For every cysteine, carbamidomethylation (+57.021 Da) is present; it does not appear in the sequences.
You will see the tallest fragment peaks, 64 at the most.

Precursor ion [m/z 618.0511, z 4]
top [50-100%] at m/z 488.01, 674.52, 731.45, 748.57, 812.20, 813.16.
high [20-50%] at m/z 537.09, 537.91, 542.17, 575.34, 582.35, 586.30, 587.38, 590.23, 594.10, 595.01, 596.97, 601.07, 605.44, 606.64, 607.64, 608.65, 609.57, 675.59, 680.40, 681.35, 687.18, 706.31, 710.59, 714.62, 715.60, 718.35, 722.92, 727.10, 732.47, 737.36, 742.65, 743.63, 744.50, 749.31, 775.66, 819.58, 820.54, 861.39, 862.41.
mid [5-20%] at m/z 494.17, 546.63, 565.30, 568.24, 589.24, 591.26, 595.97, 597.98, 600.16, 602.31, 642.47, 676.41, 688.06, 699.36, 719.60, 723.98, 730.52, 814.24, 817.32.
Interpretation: LLLAGYDDFNCNVWDALKADR
Reliability: 99%
PTMs: only the fixed ones
Theoretical neutral mass: 2468.1794 Da
Precursor mass error: -1.7 ppm
Share of listed intensity explained: 15%
Bonds covered: 4 of 20
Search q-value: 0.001
Protein: Guanine nucleotide-binding protein G(I)/G(S)/G(T) subunit beta-1 (Gnb1, P62874)
Observed mass: 2468.175 Da
What each peak is: 674.52 (y11^2), 731.45 (y12^2), 862.41 (y14^2), 861.39 (b8), 488.01 (y12^3 or y8^2), 748.57 (b13^2 or y19^3)

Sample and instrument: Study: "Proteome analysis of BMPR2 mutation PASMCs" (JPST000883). Taxon: Mus musculus. Conditions of this sample: material: pulmonary artery smooth muscle cells; genotype: BMPR2 mutant, PERK conditional knockout; treatment: hypoxia. Protein digestion was performed with trypsin. The instrument used was Orbitrap Fusion ETD. MS2 resolution: low (0.5 m/z tolerance).